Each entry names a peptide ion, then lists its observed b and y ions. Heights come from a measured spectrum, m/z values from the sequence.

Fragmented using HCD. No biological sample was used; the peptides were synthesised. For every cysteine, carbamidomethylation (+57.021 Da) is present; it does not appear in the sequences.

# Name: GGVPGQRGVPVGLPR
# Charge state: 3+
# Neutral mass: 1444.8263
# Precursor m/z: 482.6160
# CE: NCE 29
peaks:
115.050 ... 38 (b2)
175.119 ... 138 (y1)
214.119 ... 408 (b3)
272.172 ... 172 (y2)
311.171 ... 33 (b4)
319.703 ... 1849 (y6++)
355.191 ... 122 (b8++)
385.256 ... 65 (y3)
404.725 ... 124 (b9++)
442.277 ... 1583 (y4)
453.251 ... 30 (b10++)
475.798 ... 49 (y9++)
496.251 ... 80 (b6)
539.828 ... 127 (y10++)
541.346 ... 592 (y5)
568.338 ... 1024 (y11++)
616.865 ... 10000 (y12++)
638.398 ... 1866 (y6)
709.374 ... 209 (b8)
794.488 ... 70 (y8)
808.442 ... 516 (b9)

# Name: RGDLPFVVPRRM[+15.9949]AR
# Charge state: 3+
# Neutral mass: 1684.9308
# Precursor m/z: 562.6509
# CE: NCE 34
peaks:
175.119 ... 6094 (y1)
214.130 ... 395 (b2)
246.156 ... 2134 (y2)
270.150 ... 1410 (b5++)
329.157 ... 10000 (b3)
393.219 ... 448 (b7++)
401.727 ... 352 (y6++)
442.241 ... 2488 (b4)
622.856 ... 1174 (y10++)
679.398 ... 2996 (y11++)
686.362 ... 3945 (b6)
705.394 ... 1046 (y5)
756.417 ... 821 (b13++)
765.422 ... 4045 (y13++)
785.430 ... 3086 (b7)
884.499 ... 1058 (b8)

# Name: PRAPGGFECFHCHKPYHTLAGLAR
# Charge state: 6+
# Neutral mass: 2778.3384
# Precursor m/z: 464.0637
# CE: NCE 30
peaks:
163.103 ... 412 (b3++)
175.119 ... 2028 (y1)
180.124 ... 242 (y3++)
208.634 ... 153 (y4++)
240.140 ... 1095 (b5++)
246.156 ... 3442 (y2)
254.161 ... 2252 (b2)
268.651 ... 957 (b6++)
325.198 ... 3115 (b3)
342.185 ... 818 (b7++)
359.240 ... 1256 (y3)
406.706 ... 649 (b8++)
416.262 ... 7349 (y4)
419.748 ... 967 (y8++)
455.258 ... 922 (y12+++)
479.272 ... 1133 (b5)
486.721 ... 319 (b9++)
487.299 ... 10000 (y5)
536.294 ... 5068 (b6)
549.806 ... 1328 (y10++)
561.254 ... 323 (b14+++)
600.383 ... 1137 (y6)
656.654 ... 549 (y16+++)
683.362 ... 1814 (b7)
693.646 ... 1245 (b17+++)
699.668 ... 348 (y17+++)
701.430 ... 1421 (y7)
727.328 ... 846 (b18+++)
762.399 ... 426 (y13++)
812.405 ... 617 (b8)
838.489 ... 343 (y8)

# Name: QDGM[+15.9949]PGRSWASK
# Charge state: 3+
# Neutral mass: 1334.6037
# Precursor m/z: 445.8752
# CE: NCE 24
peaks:
147.113 ... 353 (y1)
234.145 ... 308 (y2)
244.093 ... 161 (b2)
289.650 ... 26 (y5++)
305.182 ... 132 (y3)
367.701 ... 39 (y6++)
379.666 ... 59 (b7++)
396.212 ... 396 (y7++)
423.182 ... 37 (b8++)
444.738 ... 10000 (y8++)
491.261 ... 40 (y4)
518.256 ... 277 (y9++)
546.766 ... 1458 (y10++)
551.740 ... 33 (b10++)
578.293 ... 213 (y5)
595.256 ... 250 (b11++)
604.280 ... 998 (y11++)
888.469 ... 131 (y8)

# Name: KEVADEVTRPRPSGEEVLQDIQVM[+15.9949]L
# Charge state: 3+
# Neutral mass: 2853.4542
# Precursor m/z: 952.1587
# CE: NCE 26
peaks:
132.102 ... 172 (y1)
258.145 ... 292 (b2)
279.137 ... 10000 (y2)
357.213 ... 411 (b3)
378.206 ... 4995 (y3)
428.250 ... 297 (b4)
506.264 ... 1279 (y4)
543.277 ... 576 (b5)
619.348 ... 516 (y5)
641.349 ... 235 (b11++)
734.375 ... 130 (y6)
771.388 ... 206 (b7)
826.424 ... 9526 (b15++)
862.434 ... 256 (y7)
872.436 ... 345 (b8)
890.945 ... 970 (b16++)
940.479 ... 1879 (b17++)
975.518 ... 192 (y8)
997.021 ... 2395 (b18++)
1061.050 ... 2064 (b19++)
1118.564 ... 8711 (b20++)
1156.599 ... 427 (y20++)
1175.106 ... 5186 (b21++)
1214.113 ... 315 (y21++)
1239.135 ... 7954 (b22++)
1249.631 ... 491 (y22++)
1288.669 ... 5376 (b23++)
1299.166 ... 731 (y23++)
1363.687 ... 745 (y24++)

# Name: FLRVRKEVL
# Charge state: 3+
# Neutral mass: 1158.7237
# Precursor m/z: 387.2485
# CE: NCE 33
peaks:
132.102 ... 9106 (y1)
261.160 ... 176 (b2)
322.708 ... 2435 (y5++)
336.719 ... 510 (b5++)
372.242 ... 2546 (y6++)
400.766 ... 4243 (b6++)
417.261 ... 510 (b3)
465.288 ... 10000 (b7++)
506.835 ... 769 (y8++)
514.822 ... 955 (b8++)
516.329 ... 550 (b4)
644.409 ... 659 (y5)
672.430 ... 243 (b5)

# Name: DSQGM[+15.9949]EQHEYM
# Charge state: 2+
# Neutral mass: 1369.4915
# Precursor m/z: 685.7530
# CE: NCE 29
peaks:
150.058 ... 6333 (y1)
203.066 ... 2976 (b2)
313.122 ... 7051 (y2)
331.125 ... 961 (b3)
388.146 ... 1820 (b4)
442.164 ... 1354 (y3)
520.694 ... 1255 (y8++)
529.696 ... 1520 (b9++)
535.182 ... 578 (b5)
579.223 ... 4976 (y4)
584.724 ... 1886 (y9++)
707.282 ... 1497 (y5)
836.324 ... 2656 (y6)
983.360 ... 1523 (y7)
1040.381 ... 10000 (y8)
1058.384 ... 2330 (b9)
1168.440 ... 498 (y9)
1221.448 ... 869 (b10)

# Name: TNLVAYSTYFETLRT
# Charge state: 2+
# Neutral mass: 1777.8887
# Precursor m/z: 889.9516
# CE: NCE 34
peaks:
216.098 ... 10000 (b2)
276.167 ... 351 (y2)
329.182 ... 5205 (b3)
389.251 ... 387 (y3)
428.250 ... 627 (b4)
490.298 ... 932 (y4)
499.287 ... 435 (b5)
619.341 ... 454 (y5)
662.351 ... 165 (b6)
749.383 ... 94 (b7)
766.409 ... 750 (y6)
929.473 ... 1000 (y7)
1030.520 ... 1157 (y8)
1117.552 ... 3154 (y9)
1280.616 ... 3469 (y10)
1351.653 ... 5181 (y11)
1450.721 ... 1801 (y12)
1563.805 ... 330 (y13)

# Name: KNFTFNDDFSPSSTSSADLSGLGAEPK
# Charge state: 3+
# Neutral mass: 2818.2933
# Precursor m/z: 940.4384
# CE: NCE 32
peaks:
147.113 ... 1068 (y1)
243.145 ... 366 (b2)
244.166 ... 10000 (y2)
373.208 ... 793 (y3)
390.214 ... 987 (b3)
444.245 ... 997 (y4)
491.261 ... 981 (b4)
491.717 ... 403 (b8++)
501.267 ... 4890 (y5)
565.251 ... 214 (b9++)
608.767 ... 670 (b10++)
614.351 ... 1448 (y6)
638.330 ... 1360 (b5)
657.293 ... 438 (b11++)
671.372 ... 4946 (y7)
700.810 ... 305 (b12++)
744.326 ... 191 (b13++)
752.373 ... 633 (b6)
758.404 ... 7163 (y8)
802.394 ... 1467 (y17++)
867.400 ... 1210 (b7)
871.488 ... 3789 (y9)
974.913 ... 177 (b18++)
982.427 ... 2316 (b8)
986.515 ... 5562 (y10)
1057.552 ... 3916 (y11)
1129.495 ... 2255 (b9)
1144.584 ... 4434 (y12)
1188.535 ... 461 (b23++)
1215.551 ... 764 (y24++)
1216.527 ... 6763 (b10)
1231.616 ... 3418 (y13)
1332.664 ... 1209 (y14)
1400.612 ... 637 (b12)
1419.696 ... 776 (y15)
1487.644 ... 503 (b13)
1588.691 ... 242 (b14)
1603.781 ... 645 (y17)
1675.724 ... 157 (b15)

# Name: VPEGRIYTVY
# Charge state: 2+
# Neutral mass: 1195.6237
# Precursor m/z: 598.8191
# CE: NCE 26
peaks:
182.081 ... 2808 (y1)
197.128 ... 584 (b2)
281.150 ... 1065 (y2)
326.171 ... 205 (b3)
382.197 ... 185 (y3)
408.224 ... 148 (b7++)
458.748 ... 4343 (b8++)
508.282 ... 2061 (b9++)
539.294 ... 163 (b5)
545.261 ... 84 (y4)
549.285 ... 10000 (y9++)
652.378 ... 218 (b6)
815.441 ... 729 (b7)
871.467 ... 928 (y7)
916.489 ... 4087 (b8)
1000.510 ... 1992 (y8)
1015.557 ... 2700 (b9)
1097.563 ... 1890 (y9)

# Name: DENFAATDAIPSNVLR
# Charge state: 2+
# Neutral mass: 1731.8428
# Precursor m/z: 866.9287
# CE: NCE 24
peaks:
175.119 ... 148 (y1)
245.077 ... 458 (b2)
288.203 ... 306 (y2)
359.120 ... 1065 (b3)
387.271 ... 232 (y3)
506.188 ... 1025 (b4)
577.225 ... 964 (b5)
648.262 ... 735 (b6)
685.399 ... 10000 (y6)
749.310 ... 361 (b7)
798.483 ... 811 (y7)
864.337 ... 217 (b8)
869.520 ... 940 (y8)
935.374 ... 1031 (b9)
984.547 ... 1221 (y9)
1048.458 ... 760 (b10)
1085.595 ... 2236 (y10)
1156.632 ... 2213 (y11)
1227.669 ... 2015 (y12)
1374.738 ... 197 (y13)

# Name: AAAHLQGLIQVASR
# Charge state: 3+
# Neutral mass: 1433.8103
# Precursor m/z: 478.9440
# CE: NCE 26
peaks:
143.081 ... 186 (b2)
175.119 ... 652 (y1)
216.632 ... 265 (y4++)
262.151 ... 1211 (y2)
280.661 ... 512 (y5++)
325.174 ... 265 (b7++)
333.188 ... 5229 (y3)
337.203 ... 779 (y6++)
351.178 ... 389 (b4)
381.716 ... 1422 (b8++)
393.745 ... 65 (y7++)
432.257 ... 7461 (y4)
438.259 ... 543 (b9++)
464.262 ... 571 (b5)
502.288 ... 368 (b10++)
551.822 ... 72 (b11++)
560.315 ... 9609 (y5)
592.320 ... 1072 (b6)
646.875 ... 235 (y12++)
649.342 ... 3562 (b7)
673.399 ... 2162 (y6)
682.394 ... 111 (y13++)
762.426 ... 10000 (b8)
786.483 ... 63 (y7)
843.505 ... 174 (y8)
875.510 ... 2512 (b9)
971.563 ... 67 (y9)
1003.568 ... 886 (b10)
1084.647 ... 78 (y10)

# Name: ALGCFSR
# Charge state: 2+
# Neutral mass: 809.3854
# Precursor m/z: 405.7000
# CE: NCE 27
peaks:
175.119 ... 188 (y1)
185.128 ... 1121 (b2)
242.150 ... 138 (b3)
262.151 ... 227 (y2)
285.129 ... 204 (y4++)
313.639 ... 57 (y5++)
370.181 ... 381 (y6++)
402.181 ... 22 (b4)
409.219 ... 844 (y3)
569.250 ... 779 (y4)
626.271 ... 10000 (y5)
739.356 ... 357 (y6)

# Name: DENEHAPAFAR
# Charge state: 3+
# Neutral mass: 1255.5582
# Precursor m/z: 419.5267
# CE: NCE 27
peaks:
175.119 ... 1775 (y1)
197.116 ... 551 (y3++)
245.077 ... 2856 (b2)
246.156 ... 1965 (y2)
281.161 ... 3271 (y5++)
313.114 ... 760 (b5++)
316.679 ... 568 (y6++)
348.633 ... 360 (b6++)
359.120 ... 141 (b3)
385.209 ... 3613 (y7++)
393.224 ... 5190 (y3)
449.730 ... 960 (y8++)
464.262 ... 2937 (y4)
506.752 ... 5928 (y9++)
561.314 ... 10000 (y5)
571.273 ... 809 (y10++)
625.221 ... 886 (b5)
632.352 ... 3242 (y6)
696.258 ... 1042 (b6)
769.410 ... 935 (y7)
864.348 ... 182 (b8)